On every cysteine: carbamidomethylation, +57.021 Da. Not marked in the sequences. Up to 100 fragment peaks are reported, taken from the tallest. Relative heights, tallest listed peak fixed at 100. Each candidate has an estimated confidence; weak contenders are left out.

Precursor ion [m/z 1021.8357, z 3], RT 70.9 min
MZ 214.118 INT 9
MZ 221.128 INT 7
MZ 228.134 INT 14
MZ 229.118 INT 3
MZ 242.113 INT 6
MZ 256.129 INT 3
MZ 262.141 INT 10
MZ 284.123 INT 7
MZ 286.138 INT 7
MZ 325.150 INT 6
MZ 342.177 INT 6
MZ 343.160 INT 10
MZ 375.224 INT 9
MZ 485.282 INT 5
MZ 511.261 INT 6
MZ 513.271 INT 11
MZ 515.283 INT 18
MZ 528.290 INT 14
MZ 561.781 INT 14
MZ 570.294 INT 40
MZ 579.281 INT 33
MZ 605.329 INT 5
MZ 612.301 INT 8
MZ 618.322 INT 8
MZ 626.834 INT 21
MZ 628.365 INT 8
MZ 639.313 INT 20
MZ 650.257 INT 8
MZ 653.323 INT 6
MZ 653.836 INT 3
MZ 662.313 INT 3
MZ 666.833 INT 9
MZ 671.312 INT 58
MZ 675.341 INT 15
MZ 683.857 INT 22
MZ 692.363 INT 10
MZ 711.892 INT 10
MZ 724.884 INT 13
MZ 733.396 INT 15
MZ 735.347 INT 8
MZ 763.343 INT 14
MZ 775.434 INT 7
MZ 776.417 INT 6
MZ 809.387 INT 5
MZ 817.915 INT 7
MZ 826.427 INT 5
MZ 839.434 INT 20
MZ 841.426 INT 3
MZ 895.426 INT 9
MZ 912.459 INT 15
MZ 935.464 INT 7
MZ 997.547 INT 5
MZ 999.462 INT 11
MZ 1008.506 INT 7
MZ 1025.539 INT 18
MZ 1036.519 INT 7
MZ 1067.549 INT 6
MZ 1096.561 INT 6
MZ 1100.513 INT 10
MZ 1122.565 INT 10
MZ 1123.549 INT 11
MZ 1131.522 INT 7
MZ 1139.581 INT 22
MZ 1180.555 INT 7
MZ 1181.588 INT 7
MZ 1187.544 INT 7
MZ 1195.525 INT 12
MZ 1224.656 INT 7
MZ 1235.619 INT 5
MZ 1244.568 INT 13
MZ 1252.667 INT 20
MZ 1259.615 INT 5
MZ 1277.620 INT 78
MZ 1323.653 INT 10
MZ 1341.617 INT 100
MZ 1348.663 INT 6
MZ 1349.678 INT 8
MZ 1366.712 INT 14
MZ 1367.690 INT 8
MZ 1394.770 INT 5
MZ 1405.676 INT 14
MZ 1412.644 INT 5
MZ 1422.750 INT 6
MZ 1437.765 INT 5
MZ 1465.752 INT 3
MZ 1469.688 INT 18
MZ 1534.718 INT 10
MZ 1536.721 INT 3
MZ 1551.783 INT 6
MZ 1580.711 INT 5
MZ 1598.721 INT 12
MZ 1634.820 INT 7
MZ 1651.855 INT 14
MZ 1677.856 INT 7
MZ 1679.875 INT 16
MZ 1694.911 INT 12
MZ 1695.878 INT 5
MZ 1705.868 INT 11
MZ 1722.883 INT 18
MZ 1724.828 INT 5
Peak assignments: 262.141 y(2) | 375.224 y(3) | 579.281 y(5) | 692.363 y(6) | 839.434 y(7) | 999.462 y(8) | 1100.513 y(9) | 1187.544 y(10) | 1244.568 y(11) | 1341.617 y(12) | 671.312 y(12)^2 | 1412.644 y(13) | 1469.688 y(14) | 735.347 y(14)^2 | 1598.721 y(15) | 528.290 b(4) | 912.459 b(8) | 1025.539 b(9) | 513.271 b(9)^2 | 1139.581 b(10) | 570.294 b(10)^2 | 1252.667 b(11) | 626.834 b(11)^2 | 1366.712 b(12) | 683.857 b(12)^2 | 733.396 b(13)^2 | 1651.855 b(15) | 826.427 b(15)^2 | 1722.883 b(16) | 515.283 y(5)-CH4SO | 628.365 y(6)-CH4SO | 675.341 y(6)-NH3 | 775.434 y(7)-CH4SO | 935.464 y(8)-CH4SO | 1036.519 y(9)-CH4SO | 1123.549 y(10)-CH4SO | 1277.620 y(12)-CH4SO | 639.313 y(12)-CH4SO^2 | 662.313 y(12)-H2O^2 | 1348.663 y(13)-CH4SO | 1405.676 y(14)-CH4SO | 1534.718 y(15)-CH4SO | 1580.711 y(15)-H2O | 1259.615 y(24)-H2O^2 | 284.123 b(2)-NH3 | 511.261 b(4)-NH3 | 895.426 b(8)-NH3 | 1008.506 b(9)-NH3 | 1122.565 b(10)-NH3 | 561.781 b(10)-NH3^2 | 618.322 b(11)-NH3^2 | 1349.678 b(12)-NH3 | 724.884 b(13)-NH3^2 | 1634.820 b(15)-NH3 | 817.915 b(15)-NH3^2 | 1705.868 b(16)-NH3 | 997.547 a(9) | 214.118 int NV | 228.134 int LN | 229.118 int VE | 242.113 int PGS | 256.129 int PGT | 286.138 int VEG | 325.150 int NVE-H2O | 342.177 int NLN | 343.160 int NVE | 612.301 int PGTELN | 650.257 int PGSTCF
Top hit: (carb)-KEARPGTELNLNVEGAPGSTCFIGM(ox)LDK - 55% or K(carb)EARPGTELNLNVEGAPGSTCFIGM(ox)LDK - 30%
The site of the modification is ambiguous.

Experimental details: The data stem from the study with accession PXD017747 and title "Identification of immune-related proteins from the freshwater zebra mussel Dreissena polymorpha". Sample origin: Dreissena polymorpha. The protein sample was treated with trypsin for digestion. Instrument used: Q Exactive HF.